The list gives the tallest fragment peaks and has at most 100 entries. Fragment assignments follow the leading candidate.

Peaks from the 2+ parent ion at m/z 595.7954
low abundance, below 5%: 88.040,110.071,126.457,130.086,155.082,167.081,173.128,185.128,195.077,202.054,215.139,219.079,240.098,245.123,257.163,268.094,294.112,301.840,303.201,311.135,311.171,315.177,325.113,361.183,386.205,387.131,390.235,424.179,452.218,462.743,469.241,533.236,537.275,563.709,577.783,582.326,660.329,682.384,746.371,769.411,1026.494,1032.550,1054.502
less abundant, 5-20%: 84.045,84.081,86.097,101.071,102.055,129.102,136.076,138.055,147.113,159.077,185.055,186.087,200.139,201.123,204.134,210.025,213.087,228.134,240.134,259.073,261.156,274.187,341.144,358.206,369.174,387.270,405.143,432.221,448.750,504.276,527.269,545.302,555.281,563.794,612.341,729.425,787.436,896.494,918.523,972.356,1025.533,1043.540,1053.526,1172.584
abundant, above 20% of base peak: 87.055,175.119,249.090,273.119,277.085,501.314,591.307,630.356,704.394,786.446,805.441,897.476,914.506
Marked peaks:
y1 +R: 175.119
y2 +V: 274.187
y3 +I: 387.270
y4 +N: 501.314
y5 +E: 630.356
y6 +V: 729.425
y7 +G: 786.446
y8 +Q: 914.506
y9 +E: 1043.540
b2 +M(ox)E: 277.085
b3 +Q: 405.143
y2-NH3: 257.163
y5-H2O: 612.341
y8-H2O: 896.494
y8-NH3: 897.476
y8-H2O++: 448.750
y9-H2O: 1025.533
b2-CH4SO: 213.087
b2-H2O: 259.073
b3-CH4SO: 341.144
b3-H2O: 387.131
a2: 249.090
p-CH4SO++: 563.794
internal-QG: 186.087
internal-NI-CO: 200.139
internal-NI: 228.134
Imm-E-H2O: 84.045
Imm-L/I: 86.097
Imm-N: 87.055
Imm-Q: 101.071
Imm-E: 102.055
Match: M(ox)EQGVENIVR (99%)
Molecular formula: C48H83N15O18S
Calculated mass: 1189.5761 Da
Share of listed intensity explained: 56%
Bond coverage: 9 of 9
Precursor neutral mass: 1189.576 Da
Order not shown by the fragments: none
Another precursor seems to contribute: SANITISNSVGK, 2+, precursor 595.82. Ions: y1 147.113, b2 159.077, y2 204.134, b3 273.119, y3 303.201, b4 386.205, y4 390.235, y5 504.276, y6 591.307, y7 704.394, y8 805.441, y9 918.523

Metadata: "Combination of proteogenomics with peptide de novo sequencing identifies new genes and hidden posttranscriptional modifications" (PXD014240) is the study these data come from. The sample was sourced from Sordaria macrospora. Sample conditions: strain: R19027 (wild type); genotype: wild type; genome: PRJNA391581; material: mycelium; time: 7 days; medium: BMM liquid medium; method: trypsin digestion, pH 8. Digestion enzyme: trypsin.